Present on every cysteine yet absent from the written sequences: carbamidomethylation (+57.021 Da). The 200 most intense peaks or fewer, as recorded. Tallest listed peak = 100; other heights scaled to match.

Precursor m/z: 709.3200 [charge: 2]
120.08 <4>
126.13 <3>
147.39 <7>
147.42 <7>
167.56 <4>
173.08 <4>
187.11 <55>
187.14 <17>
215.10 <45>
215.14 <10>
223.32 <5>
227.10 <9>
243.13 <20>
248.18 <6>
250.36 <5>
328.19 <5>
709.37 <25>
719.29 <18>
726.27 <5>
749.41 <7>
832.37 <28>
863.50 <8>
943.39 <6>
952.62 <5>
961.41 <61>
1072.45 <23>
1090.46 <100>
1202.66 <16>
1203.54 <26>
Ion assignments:
187.11 → a(2)
215.10 → b(2)
1203.54 → y(10)
Shortlist:
1. DVSM[Oxidation]VINYDM[Oxidation]AK (confidence 60%)
Precursor neutral mass: 1416.625 Da

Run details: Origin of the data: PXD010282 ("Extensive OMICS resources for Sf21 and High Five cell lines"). Species in the dataset: Spodoptera frugiperda and Trichoplusia ni. The sample: strain: High Five; material: cells; extract: tryptic peptides, high pH reversed-phase prefractionated; method: MaxQuant Andromeda peak list, HCD FTMS. Proteins were proteolysed with trypsin. The software merged each recognised isotope cluster into one peak at charge 1.